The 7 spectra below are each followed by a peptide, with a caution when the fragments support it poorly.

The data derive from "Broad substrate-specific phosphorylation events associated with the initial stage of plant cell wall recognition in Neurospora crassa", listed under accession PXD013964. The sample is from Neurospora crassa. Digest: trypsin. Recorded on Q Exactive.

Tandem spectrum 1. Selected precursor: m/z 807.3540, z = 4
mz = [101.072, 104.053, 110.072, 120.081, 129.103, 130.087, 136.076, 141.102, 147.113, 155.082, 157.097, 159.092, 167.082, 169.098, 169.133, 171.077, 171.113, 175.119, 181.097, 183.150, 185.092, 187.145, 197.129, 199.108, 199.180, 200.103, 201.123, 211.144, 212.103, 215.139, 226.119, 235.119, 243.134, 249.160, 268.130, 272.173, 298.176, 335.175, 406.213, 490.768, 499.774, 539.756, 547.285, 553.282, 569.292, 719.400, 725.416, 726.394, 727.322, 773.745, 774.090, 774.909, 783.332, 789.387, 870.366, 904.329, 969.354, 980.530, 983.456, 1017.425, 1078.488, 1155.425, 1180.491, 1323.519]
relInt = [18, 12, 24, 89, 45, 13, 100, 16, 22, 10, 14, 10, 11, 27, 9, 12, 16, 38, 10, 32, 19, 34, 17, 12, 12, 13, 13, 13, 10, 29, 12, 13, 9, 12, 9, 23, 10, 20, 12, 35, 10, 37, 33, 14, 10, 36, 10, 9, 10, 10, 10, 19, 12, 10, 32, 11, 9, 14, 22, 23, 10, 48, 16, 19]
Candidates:
1. MNGDHWYLYITS[Phospho]PTSSLTPPRT[Phospho]PTSSR selected as M+1, 35%
2. MNGDHWYLYIT[Phospho]SPTSSLTPPRT[Phospho]PTSSR selected as M+1, 5%
3. something unlisted, 60%
Too few site-determining ions to place the modification firmly.
Labelled peaks under the best match:
mz,ion
104.053,imm M
110.072,imm H
136.076,imm Y
159.092,imm W
175.119,y1
490.768,y9-H3PO4^2
539.756,y9^2
547.285,y5
904.329,b7
980.530,y9-H3PO4
1017.425,b8
1180.491,b9

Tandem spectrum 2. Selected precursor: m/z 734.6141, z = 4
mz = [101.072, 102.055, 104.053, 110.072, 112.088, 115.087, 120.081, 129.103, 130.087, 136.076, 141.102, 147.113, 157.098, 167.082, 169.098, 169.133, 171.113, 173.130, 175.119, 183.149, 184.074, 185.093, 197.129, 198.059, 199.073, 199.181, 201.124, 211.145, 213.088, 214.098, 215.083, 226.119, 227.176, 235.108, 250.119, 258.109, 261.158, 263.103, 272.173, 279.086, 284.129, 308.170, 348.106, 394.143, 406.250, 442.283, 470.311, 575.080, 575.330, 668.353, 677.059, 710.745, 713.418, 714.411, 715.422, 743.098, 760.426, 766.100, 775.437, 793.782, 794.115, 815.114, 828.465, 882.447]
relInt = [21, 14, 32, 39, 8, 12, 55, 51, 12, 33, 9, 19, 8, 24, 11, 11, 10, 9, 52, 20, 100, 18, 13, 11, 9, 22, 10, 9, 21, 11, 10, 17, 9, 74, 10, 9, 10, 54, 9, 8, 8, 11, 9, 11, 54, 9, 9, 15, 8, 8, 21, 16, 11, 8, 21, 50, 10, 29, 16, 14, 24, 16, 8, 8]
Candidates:
1. DFMM[Oxidation]S[Phospho]PTGSVISRPPLPVDANRPVVR selected as M+1, 55%
2. DFMM[Oxidation]SPTGS[Phospho]VISRPPLPVDANRPVVR selected as M+1, 10%
3. DFMM[Oxidation]SPTGSVIS[Phospho]RPPLPVDANRPVVR selected as M+1, 5%
4. DFMM[Oxidation]SPT[Phospho]GSVISRPPLPVDANRPVVR selected as M+1, 5%
5. something unlisted, 25%
Too few site-determining ions to place the modification firmly.
Labelled peaks under the best match:
mz,ion
104.053,imm M
112.088,imm R-NH3
120.081,imm F
175.119,y1
235.108,a2
263.103,b2
394.143,b3
406.250,y7^2
470.311,y4
677.059,y19^3
710.745,y20^3
715.422,y13^2
743.098,y21^3
828.465,y15-NH3^2

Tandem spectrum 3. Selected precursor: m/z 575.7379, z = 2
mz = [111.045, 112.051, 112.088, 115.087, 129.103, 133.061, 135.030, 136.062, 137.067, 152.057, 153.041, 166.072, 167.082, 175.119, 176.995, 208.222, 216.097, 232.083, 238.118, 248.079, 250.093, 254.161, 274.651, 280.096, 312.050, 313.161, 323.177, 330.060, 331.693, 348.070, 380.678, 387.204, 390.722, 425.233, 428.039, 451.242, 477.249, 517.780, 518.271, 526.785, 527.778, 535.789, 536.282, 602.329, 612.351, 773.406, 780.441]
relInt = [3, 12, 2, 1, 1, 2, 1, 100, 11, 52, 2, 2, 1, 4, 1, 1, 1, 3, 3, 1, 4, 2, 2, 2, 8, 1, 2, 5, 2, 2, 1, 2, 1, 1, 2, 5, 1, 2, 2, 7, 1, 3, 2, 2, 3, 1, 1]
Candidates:
1. AGPRS[Phospho]PPQM[Oxidation]N, 90%
Monoisotopic mass: 1149.4638 Da
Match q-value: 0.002
Protein's organism: Neurospora crassa
Residues whose order the peaks leave open: A1-Q8
Labelled peaks:
mz,ion
112.088,imm R-NH3
133.061,y1
216.097,y2-CH4SO
274.651,b6-H3PO4^2
280.096,y2
323.177,b7-H3PO4^2
387.204,b8-H3PO4^2
451.242,b5-H3PO4
773.406,b8-H3PO4

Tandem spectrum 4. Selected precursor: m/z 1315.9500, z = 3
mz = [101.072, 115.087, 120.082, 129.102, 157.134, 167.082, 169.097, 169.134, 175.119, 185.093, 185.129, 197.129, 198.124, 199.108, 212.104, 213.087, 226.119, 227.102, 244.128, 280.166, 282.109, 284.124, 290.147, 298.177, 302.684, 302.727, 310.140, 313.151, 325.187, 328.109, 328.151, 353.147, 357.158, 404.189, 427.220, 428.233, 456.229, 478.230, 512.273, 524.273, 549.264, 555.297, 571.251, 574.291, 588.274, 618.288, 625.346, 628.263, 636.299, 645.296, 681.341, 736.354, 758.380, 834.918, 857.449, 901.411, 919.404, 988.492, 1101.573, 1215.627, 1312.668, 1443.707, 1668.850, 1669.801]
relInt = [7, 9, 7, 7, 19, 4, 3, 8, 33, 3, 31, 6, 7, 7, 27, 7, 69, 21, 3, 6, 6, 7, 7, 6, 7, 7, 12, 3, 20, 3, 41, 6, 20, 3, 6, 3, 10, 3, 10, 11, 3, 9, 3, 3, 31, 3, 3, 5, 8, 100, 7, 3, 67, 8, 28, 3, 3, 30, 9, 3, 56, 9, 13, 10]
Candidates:
1. AIIPETPVTEFEDTPVSPDAS[Phospho]PQMPNIMVLGPSNDR selected as M+1, 45%
2. AIIPETPVTEFEDTPVS[Phospho]PDASPQMPNIMVLGPSNDR selected as M+1, 20%
3. AIIPETPVTEFEDT[Phospho]PVSPDASPQMPNIMVLGPSNDR selected as M+1, 10%
4. AIIPET[Phospho]PVTEFEDTPVSPDASPQMPNIMVLGPSNDR selected as M+1, 10%
5. something unlisted, 15%
Too few site-determining ions to place the modification firmly.
Protein's organism: Neurospora crassa
Labelled peaks under the best match:
mz,ion
101.072,imm Q
120.082,imm F
157.134,a2
167.082,internal SP-H2O
169.134,internal PV-CO
175.119,y1
185.093,internal SP
185.129,b2
197.129,internal PV
198.124,internal PQ-CO
199.108,internal TP
212.104,internal PN
213.087,internal PD
226.119,internal PQ
227.102,internal PE
280.166,internal TPV-H2O
284.124,internal PDA
290.147,y2
298.177,internal TPV
310.140,internal PET-H2O
325.187,internal PNI
328.151,internal PET
357.158,internal PQM
404.189,y3
427.220,internal ETPV
456.229,internal MPNI
524.273,internal PETPV
555.297,internal PNIMV
571.251,y5-NH3
574.291,internal PVTEF
588.274,y5
628.263,y6-NH3
645.296,y6
681.341,internal PQMPNI
758.380,y7
834.918,y15^2
857.449,y8
988.492,y9
1101.573,y10
1215.627,y11
1312.668,y12
1443.707,y13

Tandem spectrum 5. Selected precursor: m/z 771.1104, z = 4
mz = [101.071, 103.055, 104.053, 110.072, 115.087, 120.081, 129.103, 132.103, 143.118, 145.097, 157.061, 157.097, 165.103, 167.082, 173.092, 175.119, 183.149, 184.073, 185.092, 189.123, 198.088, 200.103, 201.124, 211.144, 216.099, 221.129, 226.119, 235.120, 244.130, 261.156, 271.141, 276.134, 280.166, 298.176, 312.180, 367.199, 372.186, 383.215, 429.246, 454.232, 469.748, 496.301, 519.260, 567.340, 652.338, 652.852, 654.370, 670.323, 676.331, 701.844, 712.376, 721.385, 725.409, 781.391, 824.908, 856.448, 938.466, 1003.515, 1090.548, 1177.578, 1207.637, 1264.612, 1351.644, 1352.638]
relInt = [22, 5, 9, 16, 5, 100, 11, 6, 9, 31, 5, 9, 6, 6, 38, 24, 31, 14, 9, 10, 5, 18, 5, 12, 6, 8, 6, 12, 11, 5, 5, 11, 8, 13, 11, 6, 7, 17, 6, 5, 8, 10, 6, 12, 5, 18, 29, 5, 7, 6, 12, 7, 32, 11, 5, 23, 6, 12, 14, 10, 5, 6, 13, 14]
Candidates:
1. TAAQFSVS[Phospho]PSTFQSPISSSSFMASALAHR selected as M+1, 65%
2. TAAQFS[Phospho]VSPSTFQSPISSSSFMASALAHR selected as M+1, 10%
3. TAAQFSVSPS[Phospho]TFQSPISSSSFMASALAHR selected as M+1, 10%
4. TAAQFSVSPST[Phospho]FQSPISSSSFMASALAHR selected as M+1, 5%
Too few site-determining ions to place the modification firmly.
Protein's organism: Neurospora crassa
Labelled peaks under the best match:
mz,ion
101.071,imm Q
104.053,imm M
110.072,imm H
120.081,imm F
145.097,a2
157.097,internal PS-CO
167.082,internal PS-H2O
173.092,b2
175.119,y1
183.149,internal PI-CO
185.092,internal PS
198.088,internal QS-H2O
200.103,internal AQ
201.124,internal IS
211.144,internal PI
216.099,internal QS
226.119,b3-H2O
244.130,b3
271.141,internal AAQ
276.134,internal QF
280.166,internal SPI-H2O
298.176,internal SPI
312.180,y2
372.186,b4
383.215,y3
496.301,y4
519.260,b5
567.340,y5
654.370,y6
676.331,y13^2
725.409,y7
781.391,y15^2
824.908,y16^2
856.448,y8
1003.515,y9
1090.548,y10
1177.578,y11
1264.612,y12
1351.644,y13
1352.638,y13 13C

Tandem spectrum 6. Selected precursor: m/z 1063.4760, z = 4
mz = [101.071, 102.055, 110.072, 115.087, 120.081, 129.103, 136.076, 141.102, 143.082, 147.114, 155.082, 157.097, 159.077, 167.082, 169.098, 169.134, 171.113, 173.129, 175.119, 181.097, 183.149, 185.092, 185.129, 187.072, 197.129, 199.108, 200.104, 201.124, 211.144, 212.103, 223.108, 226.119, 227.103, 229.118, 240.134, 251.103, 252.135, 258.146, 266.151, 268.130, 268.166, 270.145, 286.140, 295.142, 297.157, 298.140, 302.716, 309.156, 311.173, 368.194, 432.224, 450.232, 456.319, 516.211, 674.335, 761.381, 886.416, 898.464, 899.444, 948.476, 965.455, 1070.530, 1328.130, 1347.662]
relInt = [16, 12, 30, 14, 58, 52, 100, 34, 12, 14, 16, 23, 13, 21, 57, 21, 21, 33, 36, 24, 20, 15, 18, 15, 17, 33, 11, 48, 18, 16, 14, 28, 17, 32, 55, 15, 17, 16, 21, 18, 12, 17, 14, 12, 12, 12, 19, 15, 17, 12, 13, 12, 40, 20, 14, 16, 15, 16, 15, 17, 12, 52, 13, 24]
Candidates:
1. GVSYS[Phospho]PTSLGEDAYSPTAMDPIASHWTPSHQHSNSLGQR selected as M+2, 15%
2. GVSYSPTSLGEDAYS[Phospho]PTAMDPIASHWTPSHQHSNSLGQR selected as M+2, 15%
3. GVSYSPTSLGEDAY[Phospho]SPTAMDPIASHWTPSHQHSNSLGQR selected as M+2, 5%
4. GVSY[Phospho]SPTSLGEDAYSPTAMDPIASHWTPSHQHSNSLGQR selected as M+2, 5%
5. something unlisted, 60%
Too few site-determining ions to place the modification firmly.
Labelled peaks under the best match:
mz,ion
101.071,imm Q
102.055,imm E
110.072,imm H
129.103,a2
136.076,imm Y
157.097,b2
175.119,y1
226.119,b3-H2O
240.134,internal SLG-H2O
252.135,internal PTA-H2O
258.146,internal SLG
268.130,internal PTS-H2O
270.145,internal PTA
286.140,internal PTS
516.211,internal PTAMD
674.335,y12^2
761.381,y7
886.416,y15^2
898.464,y8
965.455,y17^2
1070.530,y19^2
1328.130,y24^2
1347.662,y12

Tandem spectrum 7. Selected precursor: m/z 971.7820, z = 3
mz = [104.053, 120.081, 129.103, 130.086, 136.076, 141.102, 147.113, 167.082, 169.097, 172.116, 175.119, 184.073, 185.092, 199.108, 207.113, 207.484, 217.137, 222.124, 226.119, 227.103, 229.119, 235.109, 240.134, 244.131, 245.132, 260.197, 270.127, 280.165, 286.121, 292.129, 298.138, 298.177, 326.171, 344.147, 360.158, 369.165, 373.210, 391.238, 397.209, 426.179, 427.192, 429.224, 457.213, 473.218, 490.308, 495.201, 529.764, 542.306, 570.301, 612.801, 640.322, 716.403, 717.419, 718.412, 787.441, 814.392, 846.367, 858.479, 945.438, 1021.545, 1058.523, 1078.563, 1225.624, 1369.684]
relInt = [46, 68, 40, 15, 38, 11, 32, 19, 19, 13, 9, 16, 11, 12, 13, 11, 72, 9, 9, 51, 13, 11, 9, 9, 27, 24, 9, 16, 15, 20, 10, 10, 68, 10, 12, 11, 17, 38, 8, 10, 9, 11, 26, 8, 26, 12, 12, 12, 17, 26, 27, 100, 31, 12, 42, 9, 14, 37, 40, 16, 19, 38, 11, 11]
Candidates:
1. MLDNKDEVLTT[Phospho]MAGSFGYAAPEVMLK selected as M+2, 60%
2. MLDNKDEVLT[Phospho]TMAGSFGYAAPEVMLK selected as M+2, 30%
3. MLDNKDEVLTTMAGS[Phospho]FGYAAPEVMLK selected as M+2, 5%
Too few site-determining ions to place the modification firmly.
Protein's organism: Neurospora crassa
Labelled peaks under the best match:
mz,ion
104.053,imm M
120.081,imm F
129.103,y1-H2O
130.086,y1-NH3
136.076,imm Y
141.102,internal AP-CO
147.113,y1
169.097,internal AP
199.108,internal PE-CO
207.113,internal SF-CO
217.137,a2
227.103,internal PE
229.119,internal LD
235.109,internal SF
240.134,internal AAP
244.131,internal KD
245.132,b2
260.197,y2
292.129,internal GSF
298.138,internal APE
326.171,internal PEV
344.147,internal DEV
360.158,b3
391.238,y3
397.209,internal APEV
457.213,internal PEVM
473.218,b8^2
490.308,y4
529.764,b9^2
570.301,internal PEVML
716.403,y6
787.441,y7
846.367,b7
858.479,y8
945.438,b8
1021.545,y9
1058.523,b9
1078.563,y10
1225.624,y11
1369.684,y13